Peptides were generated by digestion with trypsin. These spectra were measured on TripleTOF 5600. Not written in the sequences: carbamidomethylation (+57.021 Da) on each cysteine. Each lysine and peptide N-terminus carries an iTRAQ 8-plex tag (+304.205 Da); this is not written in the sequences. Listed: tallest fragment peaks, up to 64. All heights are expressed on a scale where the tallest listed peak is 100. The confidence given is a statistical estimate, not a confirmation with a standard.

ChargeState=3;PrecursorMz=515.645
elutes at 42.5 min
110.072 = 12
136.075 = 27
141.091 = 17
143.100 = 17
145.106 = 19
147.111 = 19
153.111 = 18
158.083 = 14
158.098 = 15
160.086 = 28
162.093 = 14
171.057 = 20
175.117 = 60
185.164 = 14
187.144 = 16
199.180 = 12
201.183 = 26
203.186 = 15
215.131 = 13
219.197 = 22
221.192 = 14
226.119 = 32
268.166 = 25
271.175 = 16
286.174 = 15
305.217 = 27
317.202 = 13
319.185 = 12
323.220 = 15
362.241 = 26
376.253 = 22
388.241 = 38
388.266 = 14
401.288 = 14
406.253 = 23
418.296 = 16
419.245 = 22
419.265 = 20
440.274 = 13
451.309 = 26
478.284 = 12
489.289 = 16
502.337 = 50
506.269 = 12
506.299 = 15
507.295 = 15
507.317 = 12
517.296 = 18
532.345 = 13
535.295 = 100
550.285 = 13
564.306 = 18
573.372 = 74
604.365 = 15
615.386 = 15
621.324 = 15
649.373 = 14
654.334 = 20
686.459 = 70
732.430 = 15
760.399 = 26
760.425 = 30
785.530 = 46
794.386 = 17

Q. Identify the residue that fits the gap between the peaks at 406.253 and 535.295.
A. The interval measures 129.042 and matches glutamate (E), residue mass 129.043.

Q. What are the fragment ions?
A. y1+ 175.117, y3+ 401.288, y4+ 502.337, y5+ 573.372, y6+ 686.459, y7+ 785.530, b1+ 406.253, b2+ 535.295, b4+ 760.425, y2-NH3+ 271.175, b2-H2O+ 517.296, a2+ 507.317, a3+ 604.365, int LAT-H2O 268.166, int LAT 286.174

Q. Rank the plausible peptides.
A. TEPQVLATLLR
Probability: 0.99

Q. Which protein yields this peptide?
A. Importin-4 (Ipo4, Q8VI75), residues 978 to 988.

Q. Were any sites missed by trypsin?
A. Count: 0.